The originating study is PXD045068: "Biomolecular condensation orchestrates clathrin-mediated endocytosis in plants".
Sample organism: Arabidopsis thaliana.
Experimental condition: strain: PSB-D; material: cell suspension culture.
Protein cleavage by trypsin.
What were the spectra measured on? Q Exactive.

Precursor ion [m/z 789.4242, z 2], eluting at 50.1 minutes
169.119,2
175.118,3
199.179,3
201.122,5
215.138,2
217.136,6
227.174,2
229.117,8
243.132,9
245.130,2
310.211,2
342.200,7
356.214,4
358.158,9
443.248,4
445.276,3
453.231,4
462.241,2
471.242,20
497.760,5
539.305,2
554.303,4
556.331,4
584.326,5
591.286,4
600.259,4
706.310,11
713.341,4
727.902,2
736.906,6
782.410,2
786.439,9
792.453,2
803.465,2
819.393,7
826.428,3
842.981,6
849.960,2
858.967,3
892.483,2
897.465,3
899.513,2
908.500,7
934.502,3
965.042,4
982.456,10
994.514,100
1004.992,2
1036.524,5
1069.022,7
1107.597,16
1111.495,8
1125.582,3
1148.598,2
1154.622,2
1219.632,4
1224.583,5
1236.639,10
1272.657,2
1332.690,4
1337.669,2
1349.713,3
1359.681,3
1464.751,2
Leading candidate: LDLELPALLYMMR
P(correct): 0.99
Close rivals: none
PTMs: none
Chemical formula: C72H120N16O19S2
Theoretical neutral mass: 1576.8357 Da
Share of listed intensity explained: 62%
Backbone bonds with an ion: 10 of 12
Taxon: Arabidopsis thaliana
Observed mass: 1576.834 Da
Peaks accounted for: y1 175.118, y4 600.259, y5 713.341, y6 826.428, y7 897.465, y8 994.514, y8^2+ 497.760, y9 1107.597, y9^2+ 554.303, y10 1236.639, y11 1349.713, y12 1464.751, b2 229.117, b3 342.200, b4 471.242, b5 584.326, y11-NH3 1332.690, b4-H2O 453.231, a2 201.122, a4 443.248, a5 556.331, internal-LL-CO 199.179, internal-LE-CO 215.138, internal-LL 227.174, internal-LE 243.132, internal-LEL 356.214, internal-DLE 358.158
Probably mixed in: MIPVLVHNGKPISESLVILEYIDETWR (4+, m/z 788.68): b2 245.130, y3 462.241, y4 591.286, y5 706.310, y6 819.393, y7 982.456, y8 1111.495, y9 1224.583, y10 1337.669